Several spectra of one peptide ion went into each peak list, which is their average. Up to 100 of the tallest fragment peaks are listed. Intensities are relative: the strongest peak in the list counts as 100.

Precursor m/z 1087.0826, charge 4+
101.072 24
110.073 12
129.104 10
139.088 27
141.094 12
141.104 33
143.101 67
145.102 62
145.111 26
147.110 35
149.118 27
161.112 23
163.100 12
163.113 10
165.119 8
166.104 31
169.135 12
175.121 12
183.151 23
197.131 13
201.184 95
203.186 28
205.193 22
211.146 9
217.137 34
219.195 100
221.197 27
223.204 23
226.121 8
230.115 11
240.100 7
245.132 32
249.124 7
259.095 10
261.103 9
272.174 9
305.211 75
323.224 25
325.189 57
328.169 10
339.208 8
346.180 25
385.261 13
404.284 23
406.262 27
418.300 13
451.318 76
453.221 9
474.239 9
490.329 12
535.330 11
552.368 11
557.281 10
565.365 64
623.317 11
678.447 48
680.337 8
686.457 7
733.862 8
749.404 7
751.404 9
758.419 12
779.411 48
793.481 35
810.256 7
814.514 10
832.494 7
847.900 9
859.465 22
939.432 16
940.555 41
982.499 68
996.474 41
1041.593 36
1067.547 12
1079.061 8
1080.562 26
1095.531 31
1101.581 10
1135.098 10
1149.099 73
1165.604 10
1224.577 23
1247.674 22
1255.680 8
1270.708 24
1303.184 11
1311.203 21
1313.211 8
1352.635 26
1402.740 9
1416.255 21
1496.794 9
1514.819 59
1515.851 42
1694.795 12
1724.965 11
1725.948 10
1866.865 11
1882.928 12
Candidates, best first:
1. [iTRAQ8plex]-TGC[Carbamidomethyl]GVC[Carbamidomethyl]GVEQLNDIGK[iTRAQ8plex]PVQPLPFTQTFDLNK[iTRAQ8plex] (confidence 0.99)
Mods: an iTRAQ 8-plex tag on the N-terminus, carbamidomethylation on C3, carbamidomethylation on C6, an iTRAQ 8-plex tag on K16 and an iTRAQ 8-plex tag on K31
Molecular formula: C171[13C]21H310N49[15N]3O57S2
Theoretical neutral mass: 4344.3014 Da
From protein: Sulfur carrier protein FdhD (fdhD, P32177)
Position in protein: 119-149
Species: Escherichia coli
Residues whose order the peaks leave open: G2-C3, L11-D13, I14-K16, P17-Q19, P20-L21, P22-F23, T24-Q25
Peak identities: y1 451.318 | y2 565.365 | y3 678.447 | y4 793.481 | y5 940.555 | y6 1041.593 | y8 1270.708 | y10 1514.819 | y12 1724.965 | b1 406.262 | b3 623.317 | b4 680.337 | b5 779.411 | b6 939.432 | b7 996.474 | b8 1095.531 | b9 1224.577 | b10 1352.635 | b13 1694.795 | b16(2+) 1149.099 | b19(2+) 1311.203 | b21(2+) 1416.255 | y10-18 1496.794 | y10-17(2+) 749.404 | a5 751.404 | a8 1067.547 | int(PVQ) 325.189 | int(PFT-18) 328.169 | int(QPL) 339.208 | int(PFT) 346.180 | int(PFTQ) 474.239 | int(PVQPL) 535.330 | int(GK[iTRAQ8plex]PV) 686.457 | immonium Q 101.072 | cleaved tag 305.211 | y12+i 1725.948

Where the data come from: This sample is of Escherichia coli origin. Note that fragmentation was by HCD.